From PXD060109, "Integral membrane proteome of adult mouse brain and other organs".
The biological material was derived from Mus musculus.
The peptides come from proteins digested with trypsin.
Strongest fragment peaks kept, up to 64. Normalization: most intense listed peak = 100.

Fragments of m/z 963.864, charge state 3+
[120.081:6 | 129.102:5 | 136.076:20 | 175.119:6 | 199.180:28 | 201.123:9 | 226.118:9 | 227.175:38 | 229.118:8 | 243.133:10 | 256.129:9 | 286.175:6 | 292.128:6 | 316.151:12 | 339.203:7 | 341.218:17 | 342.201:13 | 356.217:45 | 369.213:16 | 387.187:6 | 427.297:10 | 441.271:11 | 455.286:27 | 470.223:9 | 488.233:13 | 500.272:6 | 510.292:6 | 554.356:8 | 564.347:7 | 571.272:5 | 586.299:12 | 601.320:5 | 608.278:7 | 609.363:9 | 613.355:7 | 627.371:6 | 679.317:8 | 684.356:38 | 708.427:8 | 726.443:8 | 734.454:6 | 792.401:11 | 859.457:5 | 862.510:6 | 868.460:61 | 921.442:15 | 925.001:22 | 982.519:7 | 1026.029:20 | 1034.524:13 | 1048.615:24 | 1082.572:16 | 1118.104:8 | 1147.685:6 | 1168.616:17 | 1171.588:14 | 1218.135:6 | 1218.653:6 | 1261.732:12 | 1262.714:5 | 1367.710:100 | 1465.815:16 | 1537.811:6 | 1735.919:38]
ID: LLEVVTAISDIPTGIPVHLELASMTNR
ID confidence: 99%
Not ruled out: -
PTMs: none | Elemental formula: C128H217N33O40S | Calculated mass: 2888.5681 Da | Share of listed intensity explained: 74% | Bond coverage: 19 of 26 | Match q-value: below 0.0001 | Protein match: ADP-dependent glucokinase (Adpgk, Q8VDL4)
Fragment annotation: 175.119 [y1+]; 199.180 [a2+]; 201.123 [internal-VT]; 227.175 [b2+]; 229.118 [internal-EV]; 243.133 [internal-LE]; 256.129 [internal-PTG]; 286.175 [internal-TAI]; 316.151 [internal-ISD]; 342.201 [internal-LEV]; 356.217 [b3+]; 369.213 [internal-IPTG]; 387.187 [internal-AISD]; 441.271 [internal-LEVV]; 455.286 [b4+]; 554.356 [b5+]; 586.299 [y10++]; 608.278 [y5+]; 679.317 [y6+]; 684.356 [y12++]; 708.427 [b7-H2O+]; 726.443 [b7+]; 792.401 [y7+]; 859.457 [y16-H2O++]; 868.460 [y16++]; 921.442 [y8+]; 925.001 [y17++]; 982.519 [y18++]; 1026.029 [y19++]; 1034.524 [y9+]; 1082.572 [y20++]; 1118.104 [y21++]; 1168.616 [y22++]; 1171.588 [y10+]; 1218.135 [y23++]; 1367.710 [y12+]; 1537.811 [y14+]; 1735.919 [y16+]